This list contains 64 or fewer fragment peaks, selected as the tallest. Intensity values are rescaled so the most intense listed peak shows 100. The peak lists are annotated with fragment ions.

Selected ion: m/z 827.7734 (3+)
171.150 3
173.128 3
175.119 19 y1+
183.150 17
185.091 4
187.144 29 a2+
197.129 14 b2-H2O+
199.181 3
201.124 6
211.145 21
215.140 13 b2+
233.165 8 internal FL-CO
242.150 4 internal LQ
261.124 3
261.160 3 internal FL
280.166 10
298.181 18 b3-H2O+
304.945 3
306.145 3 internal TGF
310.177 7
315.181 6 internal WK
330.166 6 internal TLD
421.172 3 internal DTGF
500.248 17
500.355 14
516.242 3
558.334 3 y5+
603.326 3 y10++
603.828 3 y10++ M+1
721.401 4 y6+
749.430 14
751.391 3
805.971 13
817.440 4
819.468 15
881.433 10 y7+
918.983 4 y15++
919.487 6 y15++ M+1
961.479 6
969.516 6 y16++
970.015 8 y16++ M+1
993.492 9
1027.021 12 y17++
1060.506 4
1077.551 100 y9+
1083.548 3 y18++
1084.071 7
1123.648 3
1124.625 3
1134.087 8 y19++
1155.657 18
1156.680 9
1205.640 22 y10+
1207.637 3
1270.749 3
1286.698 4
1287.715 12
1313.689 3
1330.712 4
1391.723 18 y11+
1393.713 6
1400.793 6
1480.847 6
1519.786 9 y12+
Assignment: LTTLDTGFLQWKPVC(+57.02)YQALAR
Probability: 0.99
PTMs: carbamidomethylation on C15; Monoisotopic mass: 2480.2886 Da; Matched intensity: 56%; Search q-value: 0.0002; Protein match: Uncharacterized protein (DPMN_107034, A0A9D4K644); Position in protein: 266-286; Measured neutral mass: 2480.298 Da; Residues the ladder does not order: L1-T2, G7-L9, P13-V14, Q17-A20

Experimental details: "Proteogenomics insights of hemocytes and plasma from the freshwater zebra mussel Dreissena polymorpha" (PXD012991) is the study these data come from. The origin of the sample is Dreissena polymorpha. The protease here was trypsin. For these measurements the instrument was Q Exactive.